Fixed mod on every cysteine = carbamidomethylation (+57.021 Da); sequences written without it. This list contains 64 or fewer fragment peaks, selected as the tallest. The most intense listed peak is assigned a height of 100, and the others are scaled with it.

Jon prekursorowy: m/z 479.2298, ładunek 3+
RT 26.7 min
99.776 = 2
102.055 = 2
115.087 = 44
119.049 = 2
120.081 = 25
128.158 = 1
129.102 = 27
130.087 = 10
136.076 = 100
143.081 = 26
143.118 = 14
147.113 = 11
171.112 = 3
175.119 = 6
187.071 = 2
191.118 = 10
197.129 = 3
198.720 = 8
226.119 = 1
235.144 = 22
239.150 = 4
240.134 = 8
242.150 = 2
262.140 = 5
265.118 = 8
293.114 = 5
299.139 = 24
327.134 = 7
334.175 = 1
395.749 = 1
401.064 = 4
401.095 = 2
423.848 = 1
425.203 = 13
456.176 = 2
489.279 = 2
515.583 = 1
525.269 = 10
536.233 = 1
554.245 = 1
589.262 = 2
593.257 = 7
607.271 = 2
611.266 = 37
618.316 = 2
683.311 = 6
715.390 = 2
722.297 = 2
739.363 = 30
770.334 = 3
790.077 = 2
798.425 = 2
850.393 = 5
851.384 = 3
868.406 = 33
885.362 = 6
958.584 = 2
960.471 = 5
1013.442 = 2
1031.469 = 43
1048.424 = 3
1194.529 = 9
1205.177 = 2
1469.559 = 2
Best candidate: AAVYYEKGEYDK (99%)
Mods: none
Molecular formula: C66H94N14O22
Precursor error: +0.6 ppm
Share of listed intensity explained: 75%
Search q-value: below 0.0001
Protein: Stress-induced-phosphoprotein 1 (G4VPU9)
Location: 47-58
Fragment ions: Y immonium 136.08, a2 115.09, y8 1031.47, y5 611.27, y7 868.41, y6 739.36, y1-H2O 129.10, b2 143.08, int. YY-CO 299.14, int. AV-CO 143.12, y3 425.20, y1 147.11, y1-NH3 130.09, y9 1194.53, int. YE-CO 265.12, y5-H2O 593.26, int. YY 327.13, y2 262.14, y7-H2O 850.39, int. YE 293.11, y7-NH3 851.38, int. AV 171.11, b3 242.15, int. GE 187.07, y9-NH3^2+ 589.26, E immonium 102.06, int. YYE 456.18, y4-H2O 536.23, int. AVY 334.18, y4 554.25

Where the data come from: Biological source: Schistosoma mansoni. Sample conditions: material: esophageal fragment; time: adult, 45 days after mouse infection. Proteins were digested with trypsin.